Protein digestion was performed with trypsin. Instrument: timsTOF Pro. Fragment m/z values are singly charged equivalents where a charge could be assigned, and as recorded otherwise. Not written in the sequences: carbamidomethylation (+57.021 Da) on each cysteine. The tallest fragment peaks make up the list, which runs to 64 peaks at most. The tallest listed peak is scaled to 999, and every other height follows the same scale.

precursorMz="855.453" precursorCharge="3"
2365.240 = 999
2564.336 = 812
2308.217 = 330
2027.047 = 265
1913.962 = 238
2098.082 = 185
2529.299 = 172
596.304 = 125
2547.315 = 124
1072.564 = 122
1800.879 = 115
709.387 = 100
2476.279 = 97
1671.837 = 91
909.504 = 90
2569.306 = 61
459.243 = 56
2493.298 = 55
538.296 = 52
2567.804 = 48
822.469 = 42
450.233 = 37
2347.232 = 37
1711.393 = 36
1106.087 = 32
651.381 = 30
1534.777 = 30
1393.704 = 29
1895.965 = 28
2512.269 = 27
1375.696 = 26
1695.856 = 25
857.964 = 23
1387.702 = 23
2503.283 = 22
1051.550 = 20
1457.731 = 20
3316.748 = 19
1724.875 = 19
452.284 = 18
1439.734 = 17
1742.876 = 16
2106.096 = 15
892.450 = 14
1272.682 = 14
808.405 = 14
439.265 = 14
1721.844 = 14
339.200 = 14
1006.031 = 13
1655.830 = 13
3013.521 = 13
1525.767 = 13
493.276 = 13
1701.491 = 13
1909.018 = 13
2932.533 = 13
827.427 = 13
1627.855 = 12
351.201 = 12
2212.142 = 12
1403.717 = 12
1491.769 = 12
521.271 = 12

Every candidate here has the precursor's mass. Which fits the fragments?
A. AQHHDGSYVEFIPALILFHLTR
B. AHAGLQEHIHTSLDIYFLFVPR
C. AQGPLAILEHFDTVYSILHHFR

Answer: C
The b and y ion matches total 2 for A, 1 for B and 24 for C.

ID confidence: firm, 99%
Peak assignments: internal GPLA = 339.200, b5-NH3 = 450.233, y3 = 459.243, internal ILEH = 493.276, b6-NH3 = 521.271, b6 = 538.296, y4 = 596.304, b7 = 651.381, y5 = 709.387, y6 = 822.469, y7 = 909.504, y8 = 1072.564, y18²⁺ = 1106.087, y10 = 1272.682, b13-H2O = 1375.696, y11 = 1387.702, b13 = 1393.704, y12 = 1534.777, b15 = 1655.830, y13 = 1671.837, b16-H2O = 1724.875, b16 = 1742.876, y14 = 1800.879, y15-H2O = 1895.965, y15 = 1913.962, y16 = 2027.047, y17 = 2098.082, b19 = 2106.096, y19 = 2308.217, y20-H2O = 2347.232, y20 = 2365.240, y21-NH3 = 2476.279, y21 = 2493.298, prec = 2564.336